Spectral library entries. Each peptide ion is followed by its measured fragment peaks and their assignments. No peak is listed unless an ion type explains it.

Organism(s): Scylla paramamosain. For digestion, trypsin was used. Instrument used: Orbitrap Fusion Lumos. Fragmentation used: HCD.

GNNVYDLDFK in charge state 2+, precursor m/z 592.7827
120.081 67 Imm-F
129.102 40 y1-18
130.086 20 y1-17
136.076 100 Imm-Y
147.113 36 y1
155.045 22 b2-17
172.072 51 b2
186.124 30 int NV-28
201.123 18 int DL-28
214.118 9 int NV
229.118 17 int DL
251.103 11 int YD-28
258.119 9 a3
269.088 31 b3-17
276.171 9 y2-18
279.097 30 int YD
286.114 25 b3
294.181 98 y2
344.145 28 int DLD
378.166 8 int VYD
391.197 6 y3-18
392.181 7 y3-17
409.208 33 y3
507.208 26 int YDLD
522.292 32 y4
637.318 41 y5
800.381 58 y6
899.450 11 y7
How sure: confident

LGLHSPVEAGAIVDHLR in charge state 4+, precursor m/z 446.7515
102.055 14 Imm-E
110.071 93 Imm-H
175.119 40 y1
200.103 11 int AGA
242.150 10 int GAI
288.203 17 y2
308.172 15 int GLH
320.183 12 y5^2
352.161 11 int VDH
395.204 20 int GLHS
408.236 11 y3-17
425.262 100 y3
508.288 20 b5
540.289 70 y4
639.357 100 y5
752.441 36 y6
823.479 10 y7
880.500 23 y8
How sure: confident

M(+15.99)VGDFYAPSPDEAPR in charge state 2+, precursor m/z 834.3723
120.081 55 Imm-F
136.076 51 Imm-Y
158.092 12 y1-17
175.119 48 y1
183.113 18 b2-64
185.092 14 int PS
213.087 15 int PD
219.116 100 a2
235.108 13 int YA
240.134 10 b3-64
247.111 31 b2
255.145 50 y2-17
263.103 7 int DF
272.124 9 int VGD
272.172 33 y2
283.143 9 int FY-28
304.132 9 b3
311.139 7 int FY
316.114 7 int DEA
320.124 9 int GDF
326.183 9 y3-17
342.129 24 int PDE
343.209 35 y3
355.161 15 b4-64
413.167 25 int PDEA
419.159 21 b4
454.241 10 y4-18
472.251 78 y4
597.250 10 int PSPDEA
667.306 7 y6-17
684.330 19 y6
771.365 9 y7
868.415 87 y8
939.451 42 y9
940.454 48 y9 13C
1102.515 23 y10
1249.586 8 y11
1421.631 7 y13
How sure: confident